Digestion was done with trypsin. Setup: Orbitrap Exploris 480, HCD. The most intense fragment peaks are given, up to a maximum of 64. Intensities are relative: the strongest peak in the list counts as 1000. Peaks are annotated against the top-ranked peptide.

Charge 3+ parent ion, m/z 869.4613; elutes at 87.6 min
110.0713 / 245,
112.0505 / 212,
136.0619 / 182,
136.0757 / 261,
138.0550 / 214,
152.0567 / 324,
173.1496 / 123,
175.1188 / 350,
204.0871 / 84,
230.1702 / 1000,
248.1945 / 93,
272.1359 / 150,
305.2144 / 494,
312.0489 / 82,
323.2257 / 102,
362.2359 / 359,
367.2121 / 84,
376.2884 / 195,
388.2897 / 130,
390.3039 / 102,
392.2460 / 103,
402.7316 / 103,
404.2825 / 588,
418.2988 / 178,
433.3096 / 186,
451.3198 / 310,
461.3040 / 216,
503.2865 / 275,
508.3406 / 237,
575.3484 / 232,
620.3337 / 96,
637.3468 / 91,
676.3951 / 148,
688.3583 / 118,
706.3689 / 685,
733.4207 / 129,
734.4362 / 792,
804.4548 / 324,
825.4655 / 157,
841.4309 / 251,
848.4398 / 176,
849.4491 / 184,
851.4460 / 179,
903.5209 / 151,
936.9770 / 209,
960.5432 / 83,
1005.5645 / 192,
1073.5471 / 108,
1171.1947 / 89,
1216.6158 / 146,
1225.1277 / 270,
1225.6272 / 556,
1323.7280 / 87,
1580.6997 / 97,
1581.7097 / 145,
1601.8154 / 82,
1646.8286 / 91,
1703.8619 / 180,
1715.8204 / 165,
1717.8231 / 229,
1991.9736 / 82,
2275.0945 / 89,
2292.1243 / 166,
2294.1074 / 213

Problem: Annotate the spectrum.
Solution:
451.3198,y1
508.3406,y2
734.4362,y4
1005.5645,y6
503.2865,y6^2
1646.8286,y11
1703.8619,y12
1073.5471,y17^2
362.2359,b1
461.3040,b2
575.3484,b3
676.3951,b4
733.4207,b5
804.4548,b6
903.5209,b7
960.5432,b8
1323.7280,b11
1601.8154,b13
936.9770,b15^2
433.3096,a2
136.0757,Imm-Y
305.2144,tag ion

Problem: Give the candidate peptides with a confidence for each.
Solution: (tmtpro)-GVNTGAVGSYIYDRDPEGK(tmtpro)
Confidence: 0.99

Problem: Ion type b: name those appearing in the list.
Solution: b1, b2, b3, b4, b5, b6, b7, b8, b11, b13 and b15.

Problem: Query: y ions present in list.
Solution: y1, y2, y4, y6, y11, y12 and y17.

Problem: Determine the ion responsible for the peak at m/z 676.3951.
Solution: m/z 676.3951 is identified as b4, representing the first 4 residues (GVNT), charge 1+.

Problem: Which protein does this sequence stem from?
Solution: Cysteine-rich protein 2 (CRIP2, P52943), residues 187 to 205.